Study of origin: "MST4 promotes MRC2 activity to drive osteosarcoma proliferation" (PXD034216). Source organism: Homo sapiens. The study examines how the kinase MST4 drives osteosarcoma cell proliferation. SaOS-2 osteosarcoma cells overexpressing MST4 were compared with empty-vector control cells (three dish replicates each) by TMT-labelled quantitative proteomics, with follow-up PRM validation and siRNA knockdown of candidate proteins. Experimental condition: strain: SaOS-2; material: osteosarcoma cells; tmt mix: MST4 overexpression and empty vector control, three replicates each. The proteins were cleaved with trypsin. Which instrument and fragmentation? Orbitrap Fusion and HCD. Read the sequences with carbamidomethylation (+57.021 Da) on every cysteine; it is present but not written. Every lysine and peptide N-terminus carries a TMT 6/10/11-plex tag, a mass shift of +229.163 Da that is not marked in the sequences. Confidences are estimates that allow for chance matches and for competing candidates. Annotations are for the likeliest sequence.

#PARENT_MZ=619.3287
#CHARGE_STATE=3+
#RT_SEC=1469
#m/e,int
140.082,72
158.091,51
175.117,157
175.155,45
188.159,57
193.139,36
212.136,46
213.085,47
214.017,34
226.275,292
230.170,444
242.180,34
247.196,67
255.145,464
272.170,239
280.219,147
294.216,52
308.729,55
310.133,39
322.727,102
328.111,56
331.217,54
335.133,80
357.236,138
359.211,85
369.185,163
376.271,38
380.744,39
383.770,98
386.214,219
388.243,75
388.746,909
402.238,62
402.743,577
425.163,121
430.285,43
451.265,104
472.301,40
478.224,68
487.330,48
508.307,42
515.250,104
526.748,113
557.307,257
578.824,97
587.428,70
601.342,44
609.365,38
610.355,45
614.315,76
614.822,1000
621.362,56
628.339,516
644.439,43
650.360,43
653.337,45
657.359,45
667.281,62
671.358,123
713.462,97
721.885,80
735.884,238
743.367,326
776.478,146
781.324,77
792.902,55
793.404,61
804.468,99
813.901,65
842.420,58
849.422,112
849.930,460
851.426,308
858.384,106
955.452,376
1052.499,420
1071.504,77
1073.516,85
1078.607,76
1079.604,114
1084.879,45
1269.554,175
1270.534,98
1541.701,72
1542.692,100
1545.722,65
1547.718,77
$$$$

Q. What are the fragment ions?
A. 175.117 [y1 +R], 272.170 [y2 +P], 386.214 [y3 +N], 515.250 [y4 +E], 628.339 [y5 +I], 743.367 [y6 +D], 858.384 [y7 +D], 955.452 [y8 +P], 478.224 [y8++], 1052.499 [y9 +P], 526.748 [y9++], 1269.554 [y11 +GC], 587.428 [b1 +K], 294.216 [b1++], 644.439 [b2 +G], 322.727 [b2++], 804.468 [b3 +C], 402.743 [b3++], 451.265 [b4++ +P], 557.307 [b6++ +PD], 614.822 [b7++ +D], 671.358 [b8++ +I], 735.884 [b9++ +E], 792.902 [b10++ +N], 158.091 [y1-NH3], 255.145 [y2-NH3], 369.185 [y3-NH3], 776.478 [a3], 213.085 [PD internal], 328.111 [PDD internal], 425.163 [PPDD internal], 230.170 [tag ion], 793.404 [b10++ isotope]

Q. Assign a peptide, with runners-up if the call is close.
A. KGCPPDDIENPR
Conf.: near certain

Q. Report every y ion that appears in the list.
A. y1, y2, y3, y4, y5, y6, y7, y8, y9 and y11.

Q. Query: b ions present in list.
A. b1, b2, b3, b4, b6, b7, b8, b9 and b10.

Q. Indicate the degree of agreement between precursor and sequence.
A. Calculated m/z 619.3294 implies an error of -1.1 ppm.

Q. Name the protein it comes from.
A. Integrin beta-1 (ITGB1, P05556), residues 73 to 84.